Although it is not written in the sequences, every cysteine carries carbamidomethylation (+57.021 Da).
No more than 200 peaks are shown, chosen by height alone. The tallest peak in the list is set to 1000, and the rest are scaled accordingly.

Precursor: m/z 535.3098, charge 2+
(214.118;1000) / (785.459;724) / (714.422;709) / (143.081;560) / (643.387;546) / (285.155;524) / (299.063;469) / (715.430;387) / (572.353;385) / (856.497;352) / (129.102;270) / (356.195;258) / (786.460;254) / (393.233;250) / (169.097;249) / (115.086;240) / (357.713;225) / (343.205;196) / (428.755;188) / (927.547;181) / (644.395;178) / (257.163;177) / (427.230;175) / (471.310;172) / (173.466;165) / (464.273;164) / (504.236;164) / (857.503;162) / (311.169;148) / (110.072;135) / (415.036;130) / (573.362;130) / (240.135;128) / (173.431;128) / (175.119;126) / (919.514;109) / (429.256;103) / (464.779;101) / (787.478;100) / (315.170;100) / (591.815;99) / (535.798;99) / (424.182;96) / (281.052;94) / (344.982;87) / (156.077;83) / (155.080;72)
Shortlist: {"AAAAAAATKPAR": "99%"}
Modifications: none
Formula: C45H80N16O14
Monoisotopic mass: 1068.6040 Da
Bonds covered: 9 of 11
Protein: Large ribosomal subunit protein uL1m (Mrpl1, Q99N96)
Residues: 44-55
Species: Mus musculus
Peak assignments: {"175.12": "y1", "343.21": "y3", "471.31": "y4", "572.35": "y5", "643.39": "y6", "714.42": "y7", "357.71": "y7^2+", "785.46": "y8", "393.23": "y8^2+", "856.50": "y9", "428.76": "y9^2+", "927.55": "y10", "464.27": "y10^2+", "143.08": "b2", "214.12": "b3", "285.16": "b4", "356.20": "b5", "427.23": "b6", "115.09": "a2", "169.10": "internal PA", "429.26": "y9^2+ M+1", "573.36": "y5 M+1", "644.40": "y6 M+1", "715.43": "y7 M+1", "786.46": "y8 M+1", "857.50": "y9 M+1"}

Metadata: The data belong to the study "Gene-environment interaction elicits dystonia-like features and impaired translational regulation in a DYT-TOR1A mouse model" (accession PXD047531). The sample material stems from Mus musculus. The sample: material: cerebral cortex; treatment: naive (no nerve injury); fraction: 5. The protease used was trypsin. Spectra from Orbitrap Fusion, fragmentation method HCD.